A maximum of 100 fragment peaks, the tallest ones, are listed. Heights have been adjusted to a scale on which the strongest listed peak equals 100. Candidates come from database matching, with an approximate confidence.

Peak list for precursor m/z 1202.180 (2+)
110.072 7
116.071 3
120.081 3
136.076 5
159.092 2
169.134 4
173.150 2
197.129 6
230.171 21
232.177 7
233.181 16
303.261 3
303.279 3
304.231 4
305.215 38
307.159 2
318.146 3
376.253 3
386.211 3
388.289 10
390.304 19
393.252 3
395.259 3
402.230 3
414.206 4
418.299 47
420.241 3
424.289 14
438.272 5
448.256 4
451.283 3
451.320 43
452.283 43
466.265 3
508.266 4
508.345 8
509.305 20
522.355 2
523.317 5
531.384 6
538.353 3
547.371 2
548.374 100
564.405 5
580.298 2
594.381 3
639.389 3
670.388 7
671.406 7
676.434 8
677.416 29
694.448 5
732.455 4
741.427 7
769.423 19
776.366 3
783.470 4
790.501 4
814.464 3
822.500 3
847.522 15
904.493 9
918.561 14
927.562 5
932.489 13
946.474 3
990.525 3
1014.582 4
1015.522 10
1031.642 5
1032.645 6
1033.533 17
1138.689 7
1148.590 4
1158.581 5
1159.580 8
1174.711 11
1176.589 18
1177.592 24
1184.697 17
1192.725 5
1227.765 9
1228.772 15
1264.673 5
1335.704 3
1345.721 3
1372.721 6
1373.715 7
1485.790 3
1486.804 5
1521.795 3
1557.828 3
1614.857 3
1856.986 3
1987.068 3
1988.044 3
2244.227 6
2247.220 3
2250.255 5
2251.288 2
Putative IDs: none found

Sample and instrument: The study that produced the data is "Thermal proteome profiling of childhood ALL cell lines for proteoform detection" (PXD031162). The biological material was derived from Homo sapiens. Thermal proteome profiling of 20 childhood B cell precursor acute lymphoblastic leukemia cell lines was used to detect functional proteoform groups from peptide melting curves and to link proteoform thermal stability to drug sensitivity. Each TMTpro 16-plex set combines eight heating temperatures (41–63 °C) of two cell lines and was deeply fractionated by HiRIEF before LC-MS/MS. Sample details: material: cells; health: childhood B cell precursor acute lymphoblastic leukemia; extract: soluble protein after heat treatment; fraction: 56. Protease for the digest: trypsin. MS/MS on Q Exactive HF, fragmentation by HCD.